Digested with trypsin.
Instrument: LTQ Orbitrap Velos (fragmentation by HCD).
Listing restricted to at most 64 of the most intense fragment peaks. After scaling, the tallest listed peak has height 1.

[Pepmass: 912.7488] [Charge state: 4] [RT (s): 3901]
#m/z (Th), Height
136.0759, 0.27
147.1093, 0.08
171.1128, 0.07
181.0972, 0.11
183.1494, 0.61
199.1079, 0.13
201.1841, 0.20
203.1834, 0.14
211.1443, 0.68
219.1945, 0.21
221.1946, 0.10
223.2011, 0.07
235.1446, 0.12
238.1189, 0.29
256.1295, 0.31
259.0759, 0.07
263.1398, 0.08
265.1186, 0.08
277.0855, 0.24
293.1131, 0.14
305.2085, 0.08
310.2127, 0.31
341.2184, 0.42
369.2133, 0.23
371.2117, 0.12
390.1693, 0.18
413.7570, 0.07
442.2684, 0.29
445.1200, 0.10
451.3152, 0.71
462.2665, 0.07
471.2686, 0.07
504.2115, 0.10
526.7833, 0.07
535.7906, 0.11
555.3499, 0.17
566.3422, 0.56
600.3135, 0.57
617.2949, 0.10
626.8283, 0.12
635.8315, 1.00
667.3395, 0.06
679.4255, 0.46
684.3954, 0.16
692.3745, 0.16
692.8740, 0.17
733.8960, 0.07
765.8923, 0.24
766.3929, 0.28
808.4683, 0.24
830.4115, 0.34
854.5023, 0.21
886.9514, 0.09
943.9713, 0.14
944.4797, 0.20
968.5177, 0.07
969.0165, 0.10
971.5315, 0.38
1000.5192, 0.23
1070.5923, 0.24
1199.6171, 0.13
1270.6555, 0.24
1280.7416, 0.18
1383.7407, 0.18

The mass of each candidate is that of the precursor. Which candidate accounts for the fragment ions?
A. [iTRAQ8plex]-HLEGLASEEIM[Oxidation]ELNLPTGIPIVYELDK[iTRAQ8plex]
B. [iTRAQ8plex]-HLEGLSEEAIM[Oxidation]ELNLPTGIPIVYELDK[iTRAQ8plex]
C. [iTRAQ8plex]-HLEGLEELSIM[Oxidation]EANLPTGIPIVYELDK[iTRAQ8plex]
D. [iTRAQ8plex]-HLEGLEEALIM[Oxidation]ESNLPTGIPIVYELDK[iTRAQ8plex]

Answer: B
Totals of matched b and y ions: 22 for A, 24 for B, 16 for C and 16 for D.

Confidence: 99%
Matched peaks: 136.0759 [Imm-Y], 171.1128 [int(GL)], 181.0972 [int(PT-H2O)], 183.1494 [int(LP-CO)], 199.1079 [int(PT)], 211.1443 [int(LP)], 235.1446 [int(VY-CO)], 238.1189 [int(PTG-H2O)], 256.1295 [int(PTG)], 259.0759 [int(M[Oxidation]E-H2O)], 263.1398 [int(VY)], 265.1186 [int(YE-CO)], 277.0855 [int(M[Oxidation]E)], 293.1131 [int(YE)], 305.2085 [tag ion], 310.2127 [int(PIV)], 341.2184 [int(LNL)], 369.2133 [int(LPTG)], 371.2117 [b4^2], 390.1693 [int(IM[Oxidation]E)], 442.2684 [b1], 451.3152 [y1], 462.2665 [b6-H2O^2], 471.2686 [b6^2], 504.2115 [int(M[Oxidation]ELN)], 526.7833 [b7-H2O^2], 535.7906 [b7^2], 555.3499 [b2], 566.3422 [y2], 600.3135 [b8^2], 626.8283 [b9-H2O^2], 635.8315 [b9^2], 679.4255 [y3], 684.3954 [b3], 692.3745 [b10^2], 692.8740 [b10^2 isotope], 765.8923 [b11^2], 766.3929 [b11^2 isotope], 808.4683 [y4], 830.4115 [b12^2], 854.5023 [b5], 886.9514 [b13^2], 943.9713 [b14^2], 944.4797 [b14^2 isotope], 971.5315 [y5], 1000.5192 [b15^2], 1199.6171 [b8], 1270.6555 [b9], 1280.7416 [y8], 1383.7407 [b10]